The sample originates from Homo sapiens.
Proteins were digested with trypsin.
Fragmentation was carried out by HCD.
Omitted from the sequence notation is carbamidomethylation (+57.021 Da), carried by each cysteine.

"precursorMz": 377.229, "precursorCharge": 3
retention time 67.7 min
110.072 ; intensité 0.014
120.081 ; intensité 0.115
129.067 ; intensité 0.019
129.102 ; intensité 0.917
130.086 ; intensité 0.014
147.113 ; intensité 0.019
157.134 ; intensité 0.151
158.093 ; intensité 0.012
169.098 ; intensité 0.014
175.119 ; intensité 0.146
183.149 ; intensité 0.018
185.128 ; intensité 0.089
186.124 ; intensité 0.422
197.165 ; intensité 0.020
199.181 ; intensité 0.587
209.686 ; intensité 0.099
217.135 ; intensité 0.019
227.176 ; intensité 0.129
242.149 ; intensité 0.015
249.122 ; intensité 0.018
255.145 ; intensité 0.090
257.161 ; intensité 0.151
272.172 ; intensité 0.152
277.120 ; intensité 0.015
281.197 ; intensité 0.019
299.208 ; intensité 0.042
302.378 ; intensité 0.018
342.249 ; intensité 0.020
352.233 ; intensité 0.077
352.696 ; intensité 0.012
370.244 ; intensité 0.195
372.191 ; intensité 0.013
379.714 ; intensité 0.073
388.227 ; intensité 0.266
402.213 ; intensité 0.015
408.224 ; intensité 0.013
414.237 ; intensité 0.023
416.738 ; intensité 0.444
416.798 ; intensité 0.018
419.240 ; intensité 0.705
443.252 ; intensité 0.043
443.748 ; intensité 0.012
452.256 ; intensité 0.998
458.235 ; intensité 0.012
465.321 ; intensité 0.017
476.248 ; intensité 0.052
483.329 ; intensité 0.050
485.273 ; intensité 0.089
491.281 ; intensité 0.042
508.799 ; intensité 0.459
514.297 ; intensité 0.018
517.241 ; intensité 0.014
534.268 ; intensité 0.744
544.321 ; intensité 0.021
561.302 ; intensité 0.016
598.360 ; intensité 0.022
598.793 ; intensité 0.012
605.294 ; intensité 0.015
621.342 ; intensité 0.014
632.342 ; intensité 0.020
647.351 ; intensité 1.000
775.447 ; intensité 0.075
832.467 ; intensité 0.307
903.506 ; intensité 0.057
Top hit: ILAGKIDFPR (firm)
Mods: none
Formula: C53H88N14O13
Theoretical neutral mass: 1128.6655 Da
Share of listed intensity explained: 82%
Bond coverage: 9 of 9
From protein: cAMP-dependent protein kinase catalytic subunit PRKX (PRKX, P51817)
Observed mass: 1128.665 Da
Matched peaks: y5 647.351, y8^2 452.256, y4 534.268, y3 419.240, a2 199.181, y9^2 508.799, y7^2 416.738, internal-GK 186.124, y7 832.467, y6^2 388.227, internal-LAGK 370.244, y2 272.172, internal-AGK 257.161, internal-LA-CO 157.134, y1 175.119, b2 227.176, imm(F) 120.081, y2-NH3 255.145, internal-LA 185.128, y6 775.447, y6-NH3^2 379.714, y8 903.506, b5 483.329, y8-H2O^2 443.252, internal-GKI 299.208, internal-GKID 414.237, internal-AG 129.067, b5-H2O 465.321, internal-LAG 242.149, y3-NH3 402.213, y4-NH3 517.241, y7-NH3^2 408.224, y1-NH3 158.093, y8-NH3^2 443.748